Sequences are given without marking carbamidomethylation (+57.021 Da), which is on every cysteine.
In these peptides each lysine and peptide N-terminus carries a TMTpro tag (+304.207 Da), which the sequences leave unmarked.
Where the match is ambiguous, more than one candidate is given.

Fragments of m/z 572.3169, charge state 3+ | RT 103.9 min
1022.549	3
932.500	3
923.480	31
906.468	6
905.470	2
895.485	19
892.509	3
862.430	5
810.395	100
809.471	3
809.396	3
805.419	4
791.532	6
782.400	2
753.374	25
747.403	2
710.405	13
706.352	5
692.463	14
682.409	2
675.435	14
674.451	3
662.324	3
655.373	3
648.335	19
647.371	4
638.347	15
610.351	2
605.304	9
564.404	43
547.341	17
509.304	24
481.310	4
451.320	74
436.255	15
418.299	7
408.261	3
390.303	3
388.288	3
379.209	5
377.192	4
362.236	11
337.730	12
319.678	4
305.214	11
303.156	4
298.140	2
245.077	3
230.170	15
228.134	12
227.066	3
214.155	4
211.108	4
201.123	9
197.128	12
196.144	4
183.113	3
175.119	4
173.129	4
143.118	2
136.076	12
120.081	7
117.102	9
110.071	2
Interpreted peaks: 175.119 is y1 +R, 379.209 is y3 +GF, 605.304 is y5 +PE, 303.156 is y5(2+), 706.352 is y6 +T, 805.419 is y7 +V, 906.468 is y8 +T, 418.299 is b1 +I, 547.341 is b2 +E, 710.405 is b3 +Y, 809.471 is b4 +V, 892.509 is b5-18, 390.303 is a1, 682.409 is a3, 120.081 is F immonium, 136.076 is Y immonium, 305.214 is whole tag
Leading candidate: IEYVTVTPEGFR
Estimated confidence: 99%
Modified residues: only the fixed ones; Elemental formula: C73[13C]7H124N16[15N]2O23; Calculated monoisotopic mass: 1713.9262 Da; Explained intensity: 17%; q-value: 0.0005; Protein's organism: Homo sapiens

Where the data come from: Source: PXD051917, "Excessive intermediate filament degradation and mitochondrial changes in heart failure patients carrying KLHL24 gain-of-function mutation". Species of origin: Homo sapiens. Enzymatic digestion was performed using trypsin. Spectra were recorded on Orbitrap Exploris 480 using HCD fragmentation.